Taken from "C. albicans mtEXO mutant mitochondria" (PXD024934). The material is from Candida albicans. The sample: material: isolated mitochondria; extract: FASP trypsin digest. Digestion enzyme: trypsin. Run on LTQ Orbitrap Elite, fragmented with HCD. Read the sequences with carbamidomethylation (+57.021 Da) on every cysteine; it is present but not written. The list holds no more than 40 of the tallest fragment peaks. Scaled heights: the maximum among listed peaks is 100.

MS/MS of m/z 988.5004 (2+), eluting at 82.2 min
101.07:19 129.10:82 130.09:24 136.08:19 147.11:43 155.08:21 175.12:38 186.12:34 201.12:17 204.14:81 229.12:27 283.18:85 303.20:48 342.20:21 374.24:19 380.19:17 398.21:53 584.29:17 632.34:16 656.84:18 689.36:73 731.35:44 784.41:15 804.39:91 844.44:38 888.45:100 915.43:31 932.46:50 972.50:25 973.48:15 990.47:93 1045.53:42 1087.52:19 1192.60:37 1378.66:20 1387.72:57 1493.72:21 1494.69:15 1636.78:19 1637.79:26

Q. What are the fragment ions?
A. 147.11: y1 +K | 204.14: y2 +G | 303.20: y3 +V | 374.24: y4 +A | 632.34: y7 +GNS | 689.36: y8 +G | 804.39: y9 +N(+0.98) | 932.46: y10 +Q | 1045.53: y11 +I | 1192.60: y12 +F | 1493.72: y14 +DW | 888.45: y17²⁺ +PGK | 201.12: b2 +LS | 784.41: b7 | 129.10: y1-H2O | 130.09: y1-NH3 | 186.12: y2-H2O | 915.43: y10-NH3 | 155.08: PG internal | 283.18: PGK internal | 398.21: PGKD internal | 584.29: PGKDW internal | 731.35: PGKDWF internal | 101.07: imm(Q)

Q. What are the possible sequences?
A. LSPGKDWFIQN(+0.98)GGNSAVGK, probability 99%

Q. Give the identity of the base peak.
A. The peak at m/z 888.45 is the ion y17²⁺, which here means the last 17 residues (PGKDWFIQNGGNSAVGK), charge 2+.

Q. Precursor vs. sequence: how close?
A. Theoretical m/z = 988.4972, thus error = +3.2 ppm.